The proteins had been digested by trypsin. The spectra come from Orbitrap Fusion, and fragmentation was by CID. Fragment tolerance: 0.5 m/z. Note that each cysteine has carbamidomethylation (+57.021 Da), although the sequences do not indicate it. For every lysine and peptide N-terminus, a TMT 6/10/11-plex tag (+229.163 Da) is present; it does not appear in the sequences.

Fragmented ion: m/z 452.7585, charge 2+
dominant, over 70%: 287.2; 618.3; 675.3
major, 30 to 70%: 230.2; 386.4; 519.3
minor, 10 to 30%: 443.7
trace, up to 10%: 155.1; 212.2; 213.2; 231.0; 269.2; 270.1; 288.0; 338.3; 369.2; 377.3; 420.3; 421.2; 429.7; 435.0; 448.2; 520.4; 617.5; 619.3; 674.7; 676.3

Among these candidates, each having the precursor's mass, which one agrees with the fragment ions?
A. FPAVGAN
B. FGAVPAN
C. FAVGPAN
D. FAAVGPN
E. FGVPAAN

D: FAAVGPN. The number of matched b and y ions is 1 for A, 1 for B, 2 for C, 8 for D and 1 for E.

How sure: secure, 99%
Matched peaks: y2-NH3 = 213.2, y2 = 230.2, y3-H2O = 269.2, y3-NH3 = 270.1, y3 = 287.2, y4 = 386.4, parent-H2O(2+) = 443.7, b3 = 519.3, b3 M+1 = 520.4, b4 = 618.3, b4 M+1 = 619.3, b5 = 675.3, b5 M+1 = 676.3